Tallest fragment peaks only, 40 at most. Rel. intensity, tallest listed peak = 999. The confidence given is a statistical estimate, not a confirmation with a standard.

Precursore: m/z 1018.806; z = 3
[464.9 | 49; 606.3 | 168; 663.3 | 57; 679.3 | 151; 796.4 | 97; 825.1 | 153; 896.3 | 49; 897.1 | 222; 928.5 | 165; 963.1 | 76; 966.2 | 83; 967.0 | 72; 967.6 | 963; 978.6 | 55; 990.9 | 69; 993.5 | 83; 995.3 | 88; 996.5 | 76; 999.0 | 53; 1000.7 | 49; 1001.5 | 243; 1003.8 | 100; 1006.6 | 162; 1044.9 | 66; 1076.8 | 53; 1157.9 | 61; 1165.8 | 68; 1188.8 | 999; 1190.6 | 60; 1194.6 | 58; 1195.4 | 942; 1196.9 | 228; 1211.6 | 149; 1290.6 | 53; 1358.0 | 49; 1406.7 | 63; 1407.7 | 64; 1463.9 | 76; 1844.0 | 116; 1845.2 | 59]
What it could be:
- GLP(+15.99)GP(+15.99)PGAP(+15.99)GPQGFQGPPGEPGEP(+15.99)GGSGPMGPR (confidence 0.15)
- GLP(+15.99)GPP(+15.99)GAP(+15.99)GPQGFQGPPGEPGEPGGSGP(+15.99)MGPR (confidence 0.15)
Positional isomers that this scan does not fully resolve.
Observed mass: 3053.396 Da
Marked peaks, assuming the first:
- y10^2+, 464.9
- y13^2+, 606.3
- b8, 679.3
- y17^2+, 796.4
- y18^2+, 825.1
- y10, 928.5
- y25^2+, 1188.8
- y13-17, 1194.6
- y13, 1211.6
- y29^2+, 1358.0
- b15, 1406.7
- b15 isotope, 1407.7
- b16, 1463.9
- b20, 1844.0
- b20 isotope, 1845.2

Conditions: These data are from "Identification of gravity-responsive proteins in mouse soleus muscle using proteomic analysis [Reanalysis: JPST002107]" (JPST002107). Species: Mus musculus. Recorded for this sample: strain: C57BL/6J; material: soleus muscle; treatment: hypergravity. Protein digestion was performed with trypsin. Instrument used: LTQ Orbitrap Elite. Fragment m/z values are accurate only to about 0.5.